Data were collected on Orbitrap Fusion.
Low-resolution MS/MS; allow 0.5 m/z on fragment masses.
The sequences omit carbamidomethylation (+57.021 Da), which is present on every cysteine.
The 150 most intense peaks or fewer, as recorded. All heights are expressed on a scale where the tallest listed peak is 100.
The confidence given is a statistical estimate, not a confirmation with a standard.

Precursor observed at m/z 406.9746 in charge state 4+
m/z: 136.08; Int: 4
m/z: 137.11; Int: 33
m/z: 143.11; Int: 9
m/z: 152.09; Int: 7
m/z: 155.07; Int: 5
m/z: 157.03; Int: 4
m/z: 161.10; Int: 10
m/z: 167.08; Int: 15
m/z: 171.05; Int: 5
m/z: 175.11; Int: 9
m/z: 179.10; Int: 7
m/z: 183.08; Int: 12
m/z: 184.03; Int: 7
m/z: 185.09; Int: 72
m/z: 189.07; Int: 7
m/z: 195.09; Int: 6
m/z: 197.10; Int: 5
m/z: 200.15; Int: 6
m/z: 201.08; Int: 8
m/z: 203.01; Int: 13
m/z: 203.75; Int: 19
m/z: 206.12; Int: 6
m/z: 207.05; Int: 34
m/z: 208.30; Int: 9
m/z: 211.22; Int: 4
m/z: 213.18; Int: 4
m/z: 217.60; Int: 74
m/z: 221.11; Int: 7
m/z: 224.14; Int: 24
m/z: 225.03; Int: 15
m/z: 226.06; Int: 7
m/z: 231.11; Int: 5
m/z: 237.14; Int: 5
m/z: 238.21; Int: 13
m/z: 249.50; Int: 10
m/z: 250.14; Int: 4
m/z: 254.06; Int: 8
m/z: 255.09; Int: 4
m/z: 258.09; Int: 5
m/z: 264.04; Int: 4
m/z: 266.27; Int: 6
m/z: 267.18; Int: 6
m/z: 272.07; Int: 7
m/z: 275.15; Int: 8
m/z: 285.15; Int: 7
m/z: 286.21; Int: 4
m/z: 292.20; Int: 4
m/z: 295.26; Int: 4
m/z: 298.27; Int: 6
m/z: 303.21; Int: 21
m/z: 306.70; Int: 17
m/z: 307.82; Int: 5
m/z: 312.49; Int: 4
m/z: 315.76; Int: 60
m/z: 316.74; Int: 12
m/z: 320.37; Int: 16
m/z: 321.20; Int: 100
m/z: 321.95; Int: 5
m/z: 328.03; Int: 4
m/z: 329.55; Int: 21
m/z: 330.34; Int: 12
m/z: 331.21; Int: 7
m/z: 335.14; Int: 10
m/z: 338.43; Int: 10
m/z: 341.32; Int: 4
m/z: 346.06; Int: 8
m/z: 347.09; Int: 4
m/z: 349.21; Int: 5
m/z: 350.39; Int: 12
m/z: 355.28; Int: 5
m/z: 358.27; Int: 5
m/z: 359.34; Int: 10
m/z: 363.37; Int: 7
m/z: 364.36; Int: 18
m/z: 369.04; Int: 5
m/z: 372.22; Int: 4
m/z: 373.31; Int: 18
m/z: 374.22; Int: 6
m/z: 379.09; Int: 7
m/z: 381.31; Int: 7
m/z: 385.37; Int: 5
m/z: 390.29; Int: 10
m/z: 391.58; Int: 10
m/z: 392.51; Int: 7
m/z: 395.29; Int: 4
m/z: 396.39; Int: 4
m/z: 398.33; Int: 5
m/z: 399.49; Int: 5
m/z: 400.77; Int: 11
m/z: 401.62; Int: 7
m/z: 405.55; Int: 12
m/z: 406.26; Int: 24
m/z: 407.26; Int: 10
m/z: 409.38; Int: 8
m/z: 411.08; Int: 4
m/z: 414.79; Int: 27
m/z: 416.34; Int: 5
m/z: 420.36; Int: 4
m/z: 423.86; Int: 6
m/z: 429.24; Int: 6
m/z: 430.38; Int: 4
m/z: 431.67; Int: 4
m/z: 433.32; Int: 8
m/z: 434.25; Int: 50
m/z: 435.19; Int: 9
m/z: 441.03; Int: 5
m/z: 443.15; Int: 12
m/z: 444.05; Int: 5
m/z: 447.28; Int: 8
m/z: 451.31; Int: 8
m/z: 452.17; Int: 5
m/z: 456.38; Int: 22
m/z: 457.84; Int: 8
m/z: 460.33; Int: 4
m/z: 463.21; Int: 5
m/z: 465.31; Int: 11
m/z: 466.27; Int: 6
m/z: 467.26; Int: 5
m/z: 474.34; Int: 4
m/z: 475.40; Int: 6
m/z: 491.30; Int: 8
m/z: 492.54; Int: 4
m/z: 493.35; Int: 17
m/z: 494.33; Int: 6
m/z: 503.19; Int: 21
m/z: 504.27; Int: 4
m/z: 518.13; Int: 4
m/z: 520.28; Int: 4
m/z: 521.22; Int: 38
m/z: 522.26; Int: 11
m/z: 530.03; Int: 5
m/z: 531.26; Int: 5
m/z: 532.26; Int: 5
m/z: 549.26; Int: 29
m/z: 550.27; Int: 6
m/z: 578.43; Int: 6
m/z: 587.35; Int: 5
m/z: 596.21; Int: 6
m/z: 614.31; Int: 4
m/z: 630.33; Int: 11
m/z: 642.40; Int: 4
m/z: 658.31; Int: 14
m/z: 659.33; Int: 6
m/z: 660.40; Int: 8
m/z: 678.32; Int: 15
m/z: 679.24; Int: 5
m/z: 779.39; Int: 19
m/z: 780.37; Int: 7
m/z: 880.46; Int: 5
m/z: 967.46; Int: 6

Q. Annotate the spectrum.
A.
185.09  y1 +R[Label:13C(6)15N(4)]
321.20  y2 +K[Label:13C(6)15N(2)]
549.26  y4 +DL
678.32  y5 +E
779.39  y6 +T
390.29  y6 2+
880.46  y7 +T
967.46  y8 +S
224.14  b2 +GR[Label:13C(6)15N(4)]
521.22  b5 +PIS
658.31  b6 +H
373.31  b7 2+ +S
167.08  y1-H2O
207.05  b2-NH3
414.79  b8-H2O 2+
465.31  b9-H2O 2+
630.33  a6
161.10  b3 2+ or y2 2+
217.60  b4 2+ or y3 2+
303.21  y2-H2O or b3-H2O
434.25  y3 or b4
522.26  b5 isotope
550.27  y4 isotope
659.33  b6 isotope
679.24  y5 isotope
780.37  y6 isotope

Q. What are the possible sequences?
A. GR[Label:13C(6)15N(4)]PISHSTTEDLK[Label:13C(6)15N(2)]R[Label:13C(6)15N(4)] (0.99)

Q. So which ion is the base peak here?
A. m/z 321.20 is assigned as y2, that is, the last 2 residues (KR), charge 1+.

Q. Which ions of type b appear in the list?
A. b2, b5, b6 and b7.